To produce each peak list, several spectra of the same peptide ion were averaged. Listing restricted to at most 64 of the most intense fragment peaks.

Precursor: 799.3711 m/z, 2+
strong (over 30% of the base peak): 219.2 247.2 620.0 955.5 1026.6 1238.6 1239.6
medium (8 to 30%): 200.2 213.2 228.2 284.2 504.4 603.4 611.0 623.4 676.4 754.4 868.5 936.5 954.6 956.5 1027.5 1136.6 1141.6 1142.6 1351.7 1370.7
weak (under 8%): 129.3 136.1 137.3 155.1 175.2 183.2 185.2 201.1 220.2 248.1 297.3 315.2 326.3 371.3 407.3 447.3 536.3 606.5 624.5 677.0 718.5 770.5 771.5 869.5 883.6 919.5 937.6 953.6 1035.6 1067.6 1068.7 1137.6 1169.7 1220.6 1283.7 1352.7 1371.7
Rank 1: FVLPDASNMSEMTR
Probability correct: 99%
Also possible: none
Modifications: none; Formula: C67H108N18O23S2; Calculated monoisotopic mass: 1596.7276 Da; Bonds covered: 11 of 13; Residues whose order the peaks leave open: F1-V2, M12-T13
Annotation: 175.2: y1, 407.3: y3, 536.3: y4, 623.4: y5, 754.4: y6, 868.5: y7, 955.5: y8, 1026.6: y9, 1141.6: y10, 1238.6: y11, 620.0: y11²⁺, 1351.7: y12, 676.4: y12²⁺, 247.2: b2, 1220.6: y11-H2O, 611.0: y11-H2O²⁺, 219.2: a2, 624.5: y5+i, 869.5: y7+i, 956.5: y8+i, 1027.5: y9+i, 1142.6: y10+i, 1239.6: y11+i, 1352.7: y12+i

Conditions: The material is from Zea mays. Fragmentation used: HCD. Fragment m/z values are accurate only to about 0.5.